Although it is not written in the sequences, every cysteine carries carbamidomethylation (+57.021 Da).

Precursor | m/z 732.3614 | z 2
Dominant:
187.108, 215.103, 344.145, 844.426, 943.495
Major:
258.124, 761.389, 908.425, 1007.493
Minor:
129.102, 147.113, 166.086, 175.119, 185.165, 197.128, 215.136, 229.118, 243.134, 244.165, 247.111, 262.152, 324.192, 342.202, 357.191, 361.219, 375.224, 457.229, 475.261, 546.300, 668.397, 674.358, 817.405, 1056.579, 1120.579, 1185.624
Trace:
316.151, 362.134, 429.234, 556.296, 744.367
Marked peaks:
m/z 175.119: y1
m/z 262.152: y2
m/z 361.219: y3
m/z 475.261: y4
m/z 546.300: y5
m/z 674.358: y6
m/z 761.389: y7
m/z 908.425: y8
m/z 1007.493: y9
m/z 1120.579: y10
m/z 215.103: b2
m/z 344.145: b3
m/z 457.229: b4
m/z 556.296: b5
m/z 744.367: y7-NH3
m/z 844.426: y8-CH4SO
m/z 943.495: y9-CH4SO
m/z 1056.579: y10-CH4SO
m/z 1185.624: y11-CH4SO
m/z 187.108: a2
m/z 316.151: a3
m/z 429.234: a4
m/z 229.118: internal-VE
m/z 243.134: internal-EI
m/z 247.111: internal-VM(+15.99)
m/z 324.192: internal-VEI-H2O
m/z 342.202: internal-VEI
Suggested sequence: DVEIVM(+15.99)SQANVSR
Assignment confidence: 99%
Mods: oxidation on M6
Mass error: -0.2 ppm
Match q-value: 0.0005
Neutral mass: 1462.708 Da
Order not fixed by the main ion series: D1-V2

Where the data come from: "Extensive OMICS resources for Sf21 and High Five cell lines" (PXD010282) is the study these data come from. Species in the dataset: Spodoptera frugiperda and Trichoplusia ni. The proteins underwent trypsin digestion. Note that fragments of known charge are reported as if singly charged.